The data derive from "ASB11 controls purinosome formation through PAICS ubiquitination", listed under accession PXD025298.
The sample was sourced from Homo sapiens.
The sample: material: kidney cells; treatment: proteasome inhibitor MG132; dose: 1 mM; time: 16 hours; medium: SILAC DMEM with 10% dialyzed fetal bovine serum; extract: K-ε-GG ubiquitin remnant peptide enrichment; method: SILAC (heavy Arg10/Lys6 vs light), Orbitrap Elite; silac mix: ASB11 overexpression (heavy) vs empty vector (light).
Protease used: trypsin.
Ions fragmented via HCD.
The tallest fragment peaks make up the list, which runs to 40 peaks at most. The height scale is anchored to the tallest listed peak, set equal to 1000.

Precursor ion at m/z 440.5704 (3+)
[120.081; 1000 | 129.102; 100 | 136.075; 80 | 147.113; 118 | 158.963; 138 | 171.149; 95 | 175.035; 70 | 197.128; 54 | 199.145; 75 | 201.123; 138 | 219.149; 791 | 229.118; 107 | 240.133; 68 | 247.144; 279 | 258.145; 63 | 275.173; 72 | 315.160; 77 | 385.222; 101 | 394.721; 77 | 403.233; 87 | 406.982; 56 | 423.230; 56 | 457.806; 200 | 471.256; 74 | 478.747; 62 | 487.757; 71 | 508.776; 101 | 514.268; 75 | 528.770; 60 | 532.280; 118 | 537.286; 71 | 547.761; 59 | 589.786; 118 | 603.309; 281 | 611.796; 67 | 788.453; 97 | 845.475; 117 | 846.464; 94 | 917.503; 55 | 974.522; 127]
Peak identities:
y1 147.11
y2 275.17
y3 403.23
y4 532.28
y5 603.31
y6 845.48
y6^2+ 423.23
y7 974.52
y7^2+ 487.76
y8^2+ 537.29
b2 247.14
b6 788.45
b6^2+ 394.72
b7 917.50
y1-H2O 129.10
y2-NH3 258.15
y3-H2O 385.22
y4-H2O 514.27
y7-H2O^2+ 478.75
y8-NH3^2+ 528.77
a2 219.15
int VV-CO 171.15
int VV 199.15
int VE-CO 201.12
int VE 229.12
int VEK(gg) 471.26
imm(F) 120.08
y6 13C 846.46
Candidate: FVVEK(gg)AEQQK [99%]
Modifications: a diglycine remnant of ubiquitin on K5
Elemental formula: C58H94N16O19
Calculated monoisotopic mass: 1318.6881 Da
Error: +1.0 ppm
Bonds covered: 8 of 9
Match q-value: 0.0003
Protein: Prohibitin 1 (PHB1, P35232)
Residues: 198-207
Precursor neutral mass: 1318.689 Da
Residues whose order the peaks leave open: F1-V2